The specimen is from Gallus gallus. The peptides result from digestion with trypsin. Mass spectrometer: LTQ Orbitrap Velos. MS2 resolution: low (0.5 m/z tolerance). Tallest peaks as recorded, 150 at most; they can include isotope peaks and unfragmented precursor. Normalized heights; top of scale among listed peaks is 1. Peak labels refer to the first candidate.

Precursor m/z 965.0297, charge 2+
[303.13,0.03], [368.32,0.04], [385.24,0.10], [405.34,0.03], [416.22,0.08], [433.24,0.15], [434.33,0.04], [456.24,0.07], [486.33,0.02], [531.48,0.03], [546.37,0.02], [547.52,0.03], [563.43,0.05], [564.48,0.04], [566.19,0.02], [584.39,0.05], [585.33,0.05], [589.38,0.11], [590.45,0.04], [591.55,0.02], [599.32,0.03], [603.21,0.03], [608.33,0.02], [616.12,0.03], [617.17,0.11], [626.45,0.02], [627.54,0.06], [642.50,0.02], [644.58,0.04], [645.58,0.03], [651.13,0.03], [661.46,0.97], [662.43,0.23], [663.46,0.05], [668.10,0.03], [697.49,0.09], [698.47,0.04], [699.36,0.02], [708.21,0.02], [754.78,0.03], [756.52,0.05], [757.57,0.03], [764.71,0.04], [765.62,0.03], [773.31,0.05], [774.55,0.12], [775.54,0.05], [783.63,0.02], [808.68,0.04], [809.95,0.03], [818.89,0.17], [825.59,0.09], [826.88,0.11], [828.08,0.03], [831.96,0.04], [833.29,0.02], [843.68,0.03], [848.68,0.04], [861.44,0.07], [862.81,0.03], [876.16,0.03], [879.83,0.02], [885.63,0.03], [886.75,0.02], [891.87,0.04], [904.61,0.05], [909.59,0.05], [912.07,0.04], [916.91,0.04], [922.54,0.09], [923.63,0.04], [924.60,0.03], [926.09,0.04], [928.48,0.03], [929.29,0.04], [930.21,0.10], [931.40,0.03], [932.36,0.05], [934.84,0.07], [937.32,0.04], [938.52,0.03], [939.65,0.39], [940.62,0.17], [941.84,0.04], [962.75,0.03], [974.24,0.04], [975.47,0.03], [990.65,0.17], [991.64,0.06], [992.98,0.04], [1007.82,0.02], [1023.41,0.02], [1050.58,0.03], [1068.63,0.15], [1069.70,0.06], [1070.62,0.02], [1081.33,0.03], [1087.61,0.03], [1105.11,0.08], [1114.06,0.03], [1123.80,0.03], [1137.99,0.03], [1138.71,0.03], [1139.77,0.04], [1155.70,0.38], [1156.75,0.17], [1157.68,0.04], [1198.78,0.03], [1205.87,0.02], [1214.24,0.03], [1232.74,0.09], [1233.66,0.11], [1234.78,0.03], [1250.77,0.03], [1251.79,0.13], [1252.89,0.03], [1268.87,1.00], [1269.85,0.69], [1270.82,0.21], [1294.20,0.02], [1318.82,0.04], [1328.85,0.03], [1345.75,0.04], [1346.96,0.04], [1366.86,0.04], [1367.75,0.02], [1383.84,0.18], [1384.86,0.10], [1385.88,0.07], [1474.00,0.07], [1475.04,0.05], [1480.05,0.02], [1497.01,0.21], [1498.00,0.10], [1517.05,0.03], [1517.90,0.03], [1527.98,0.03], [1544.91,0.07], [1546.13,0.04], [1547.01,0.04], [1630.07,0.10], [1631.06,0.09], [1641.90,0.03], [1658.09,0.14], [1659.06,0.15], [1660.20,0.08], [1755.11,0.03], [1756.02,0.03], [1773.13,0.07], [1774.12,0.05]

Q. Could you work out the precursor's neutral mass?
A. Subtract 1.00728 from the m/z and multiply the result by 2: 1928.045 Da.

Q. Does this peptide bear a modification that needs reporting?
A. Negative.

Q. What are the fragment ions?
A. 368.32: y3-NH3 | 385.24: y3 | 405.34: a3 | 433.24: b3 | 434.33: b3 isotope | 546.37: b4 | 584.39: y5 | 617.17: b10(2+) | 661.46: b5 | 662.43: b5 isotope | 697.49: y6 | 698.47: y6 isotope | 756.52: b6-H2O | 774.55: b6 | 775.54: b6 isotope | 825.59: y7 | 922.54: y8-NH3 | 923.63: y8-NH3 isotope | 939.65: y8 | 940.62: y8 isotope | 990.65: b8 | 991.64: b8 isotope | 1068.63: y9 | 1069.70: y9 isotope | 1087.61: b9-NH3 | 1138.71: y10-NH3 | 1155.70: y10 | 1156.75: y10 isotope | 1232.74: b10 | 1250.77: y11-H2O | 1251.79: y11-NH3 | 1252.89: y11-NH3 isotope | 1268.87: y11 | 1269.85: y11 isotope | 1328.85: b11-NH3 | 1345.75: b11 | 1383.84: y12 | 1384.86: y12 isotope | 1474.00: b12 | 1475.04: b12 isotope | 1497.01: y13 | 1498.00: y13 isotope | 1527.98: b13-NH3 | 1544.91: b13 | 1658.09: b14 | 1659.06: b14 isotope | 1755.11: b15 | 1756.02: b15 isotope

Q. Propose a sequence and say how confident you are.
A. {"LYRLDLSENQIQAIPR": "almost certain"}

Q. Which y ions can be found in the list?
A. y3, y5, y6, y7, y8, y9, y10, y11, y12 and y13.

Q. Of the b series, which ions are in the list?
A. b3, b4, b5, b6, b8, b10, b11, b12, b13, b14 and b15.

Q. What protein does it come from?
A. Slit homolog 2 protein (SLIT2, A0A8V0Y6V4), residues 128 to 143.

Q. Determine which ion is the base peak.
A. At m/z 1268.87 the ion is y11, which denotes the last 11 residues (LSENQIQAIPR), charge 1+.